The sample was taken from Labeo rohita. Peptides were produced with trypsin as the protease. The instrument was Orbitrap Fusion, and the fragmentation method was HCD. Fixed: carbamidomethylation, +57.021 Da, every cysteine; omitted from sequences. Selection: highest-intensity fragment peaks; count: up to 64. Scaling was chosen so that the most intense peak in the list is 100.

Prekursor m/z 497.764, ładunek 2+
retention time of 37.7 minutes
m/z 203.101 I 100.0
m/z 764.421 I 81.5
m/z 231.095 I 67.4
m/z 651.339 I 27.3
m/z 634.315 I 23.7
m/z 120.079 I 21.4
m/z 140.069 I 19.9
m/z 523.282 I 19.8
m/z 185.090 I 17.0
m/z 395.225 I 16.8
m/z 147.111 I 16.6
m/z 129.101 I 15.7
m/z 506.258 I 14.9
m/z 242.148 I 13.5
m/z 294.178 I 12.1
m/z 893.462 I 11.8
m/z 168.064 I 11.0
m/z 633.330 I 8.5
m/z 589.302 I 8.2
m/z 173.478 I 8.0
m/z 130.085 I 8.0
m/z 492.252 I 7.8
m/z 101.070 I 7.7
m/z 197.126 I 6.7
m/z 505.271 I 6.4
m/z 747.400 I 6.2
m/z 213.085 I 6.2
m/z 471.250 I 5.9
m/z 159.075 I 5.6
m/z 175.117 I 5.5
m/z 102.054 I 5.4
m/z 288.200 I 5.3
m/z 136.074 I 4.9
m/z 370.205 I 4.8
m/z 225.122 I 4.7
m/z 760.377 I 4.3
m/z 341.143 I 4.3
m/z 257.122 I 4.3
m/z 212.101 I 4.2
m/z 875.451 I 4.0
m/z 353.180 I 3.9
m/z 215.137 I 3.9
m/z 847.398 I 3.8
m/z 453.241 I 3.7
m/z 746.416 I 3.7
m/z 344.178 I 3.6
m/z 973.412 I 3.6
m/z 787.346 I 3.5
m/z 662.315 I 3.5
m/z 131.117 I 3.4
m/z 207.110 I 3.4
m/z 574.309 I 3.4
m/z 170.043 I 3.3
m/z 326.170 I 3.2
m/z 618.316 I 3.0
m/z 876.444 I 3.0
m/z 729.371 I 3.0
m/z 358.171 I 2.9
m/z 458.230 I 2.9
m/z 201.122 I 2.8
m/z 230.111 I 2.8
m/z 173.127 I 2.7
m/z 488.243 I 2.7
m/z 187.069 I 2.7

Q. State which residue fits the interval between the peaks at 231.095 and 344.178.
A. A gap of 113.083 fits leucine or isoleucine (L/I), residue mass 113.084.

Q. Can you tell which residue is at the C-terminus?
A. That is lysine (K).

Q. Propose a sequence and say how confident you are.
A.
#1 TELQQTFK (0.99)

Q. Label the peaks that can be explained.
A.
203.101: a2
764.421: y6
231.095: b2
651.339: y5
634.315: y5-NH3
120.079: Imm-F
523.282: y4
395.225: y3
147.111: y1
129.101: y1-H2O
506.258: y4-NH3
242.148: internal LQ
294.178: y2
893.462: y7
633.330: y5-H2O
130.085: y1-NH3
101.070: Imm-Q
505.271: y4-H2O
747.400: y6-NH3
213.085: b2-H2O
471.250: internal LQQT
102.054: Imm-E
370.205: internal LQQ
257.122: internal QQ
212.101: internal QT-H2O
875.451: y7-H2O
746.416: y6-H2O
344.178: b3
326.170: y5^2
876.444: y7-NH3
358.171: internal QQT
230.111: internal QT

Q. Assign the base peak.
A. Ion: a2. m/z: 203.101. Corresponds to the first 2 residues (TE), charge 1+, minus CO.

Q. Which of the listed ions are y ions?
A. y1, y2, y3, y4, y5, y6 and y7.

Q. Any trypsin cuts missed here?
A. There are none.